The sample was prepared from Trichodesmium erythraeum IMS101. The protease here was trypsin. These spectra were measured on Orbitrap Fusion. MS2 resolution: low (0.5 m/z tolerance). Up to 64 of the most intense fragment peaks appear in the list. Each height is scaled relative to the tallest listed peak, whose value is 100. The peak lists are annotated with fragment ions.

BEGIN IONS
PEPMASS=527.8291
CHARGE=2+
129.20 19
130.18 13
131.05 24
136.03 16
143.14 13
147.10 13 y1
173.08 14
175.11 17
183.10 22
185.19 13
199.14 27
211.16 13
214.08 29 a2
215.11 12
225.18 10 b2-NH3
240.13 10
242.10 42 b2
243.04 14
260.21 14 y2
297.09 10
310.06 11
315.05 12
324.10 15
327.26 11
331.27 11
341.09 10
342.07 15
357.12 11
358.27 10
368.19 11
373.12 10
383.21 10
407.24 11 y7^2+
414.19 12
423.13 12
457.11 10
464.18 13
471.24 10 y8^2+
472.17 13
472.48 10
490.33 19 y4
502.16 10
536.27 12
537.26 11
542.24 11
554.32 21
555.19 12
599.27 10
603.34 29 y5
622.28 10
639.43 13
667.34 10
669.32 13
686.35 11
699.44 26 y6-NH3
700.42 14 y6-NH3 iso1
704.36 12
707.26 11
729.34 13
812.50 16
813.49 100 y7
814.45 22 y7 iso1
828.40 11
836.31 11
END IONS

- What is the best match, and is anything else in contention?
  IQPLLETLK
Probability correct: 99%
Other candidates: n/a